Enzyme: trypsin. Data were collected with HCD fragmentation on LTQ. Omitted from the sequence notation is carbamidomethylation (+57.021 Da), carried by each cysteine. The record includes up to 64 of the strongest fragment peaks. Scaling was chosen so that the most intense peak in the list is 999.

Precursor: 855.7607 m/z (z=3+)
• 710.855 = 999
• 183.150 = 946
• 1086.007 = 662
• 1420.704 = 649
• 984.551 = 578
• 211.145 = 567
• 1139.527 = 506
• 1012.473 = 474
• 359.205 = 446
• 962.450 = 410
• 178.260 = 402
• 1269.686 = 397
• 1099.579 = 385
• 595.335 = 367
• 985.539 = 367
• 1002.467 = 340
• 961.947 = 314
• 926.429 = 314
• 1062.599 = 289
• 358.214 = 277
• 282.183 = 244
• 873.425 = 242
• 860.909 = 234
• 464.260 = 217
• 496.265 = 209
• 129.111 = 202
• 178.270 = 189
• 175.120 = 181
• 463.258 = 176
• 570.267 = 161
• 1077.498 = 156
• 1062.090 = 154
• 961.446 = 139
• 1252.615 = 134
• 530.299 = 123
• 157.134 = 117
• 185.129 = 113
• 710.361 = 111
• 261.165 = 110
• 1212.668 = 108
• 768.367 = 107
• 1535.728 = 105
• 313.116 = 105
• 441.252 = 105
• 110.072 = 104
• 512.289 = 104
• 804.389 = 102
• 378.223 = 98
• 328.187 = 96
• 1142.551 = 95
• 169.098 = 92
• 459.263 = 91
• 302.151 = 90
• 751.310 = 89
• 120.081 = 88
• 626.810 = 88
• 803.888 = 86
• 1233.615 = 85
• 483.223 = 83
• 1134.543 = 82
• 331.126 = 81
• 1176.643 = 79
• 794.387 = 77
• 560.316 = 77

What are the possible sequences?
LAPIFTAMNADPALHEYDVHPSR
ID confidence: 99%

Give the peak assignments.
immonium H 110.07, immonium F 120.08, a2+ 157.13, internal-AP 169.10, y1+ 175.12, internal-PI-CO 183.15, b2+ 185.13, internal-PI 211.15, b3+ 282.18, internal-PIF 358.21, y3+ 359.21, internal-PIFT 459.26, y4+ 496.27, internal-PIFTA 530.30, y9++ 570.27, y5+ 595.34, y10++ 626.81, y6+ 710.36, y12++ 710.86, y13++ 768.37, y21+++ 794.39, y14++ 803.89, y14++ iso1 804.39, y15++ 860.91, y7+ 873.43, y16++ 926.43, y17++ 961.95, y17++ iso1 962.45, y8+ 1002.47, y18++ 1012.47, y19-NH3++ 1077.50, y19++ 1086.01, y9+ 1139.53, y20++ 1142.55, y10+ 1252.62, y12+ 1420.70, y13+ 1535.73